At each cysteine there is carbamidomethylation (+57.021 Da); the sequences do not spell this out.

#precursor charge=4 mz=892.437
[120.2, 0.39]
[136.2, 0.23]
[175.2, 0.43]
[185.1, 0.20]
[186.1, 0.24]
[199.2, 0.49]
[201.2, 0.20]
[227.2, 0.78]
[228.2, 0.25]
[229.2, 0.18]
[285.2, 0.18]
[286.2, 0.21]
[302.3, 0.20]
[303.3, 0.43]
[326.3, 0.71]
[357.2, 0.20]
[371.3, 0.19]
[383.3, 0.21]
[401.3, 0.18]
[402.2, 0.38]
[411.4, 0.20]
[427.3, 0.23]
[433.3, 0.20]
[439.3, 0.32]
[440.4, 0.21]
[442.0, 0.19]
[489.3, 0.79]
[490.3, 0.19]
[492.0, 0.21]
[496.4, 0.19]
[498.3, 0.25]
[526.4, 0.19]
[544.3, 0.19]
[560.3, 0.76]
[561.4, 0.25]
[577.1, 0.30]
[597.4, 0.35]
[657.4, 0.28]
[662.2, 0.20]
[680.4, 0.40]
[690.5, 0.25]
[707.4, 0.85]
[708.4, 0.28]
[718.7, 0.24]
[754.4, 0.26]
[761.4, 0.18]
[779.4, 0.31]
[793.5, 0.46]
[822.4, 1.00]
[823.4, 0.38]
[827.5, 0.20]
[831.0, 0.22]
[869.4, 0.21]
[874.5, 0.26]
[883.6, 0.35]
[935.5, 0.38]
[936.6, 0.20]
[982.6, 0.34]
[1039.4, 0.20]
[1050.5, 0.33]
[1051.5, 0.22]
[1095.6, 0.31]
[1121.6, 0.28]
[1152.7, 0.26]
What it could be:
#1 LIVLGGPAM[+15.9949]NIGLGGGAASSMASGQSDADLDFSSVQR selected as M+1 [0.90]
Share of listed intensity explained: 33% | Bond coverage: 12 of 36 | Observed mass: 3565.719 Da (M+1 peak) | Residues whose order the peaks leave open: G6-N10, L13-G24, Q25-S33
Fragment annotation:
| m/z | ion |
|---|---|
| 120.2 | imm(F) |
| 175.2 | y1 |
| 199.2 | a2 |
| 227.2 | b2 |
| 285.2 | y2-H2O |
| 303.3 | y2 |
| 326.3 | b3 |
| 402.2 | y3 |
| 411.4 | a4 |
| 439.3 | b4 |
| 489.3 | y4 |
| 490.3 | y4 isotope |
| 496.4 | b5 |
| 982.6 | b10 |
| 1050.5 | b24^2+ |
| 1095.6 | b11 |
| 1152.7 | b12 |

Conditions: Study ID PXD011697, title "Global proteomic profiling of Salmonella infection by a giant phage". Conditions of this sample: organism: Salmonella enterica serovar Typhimurium; material: cells; medium: M9CA medium with glucose. Peptides were generated by digestion with trypsin. Measured on Orbitrap Fusion Lumos. The fragment scans are low resolution (about ±0.5 m/z).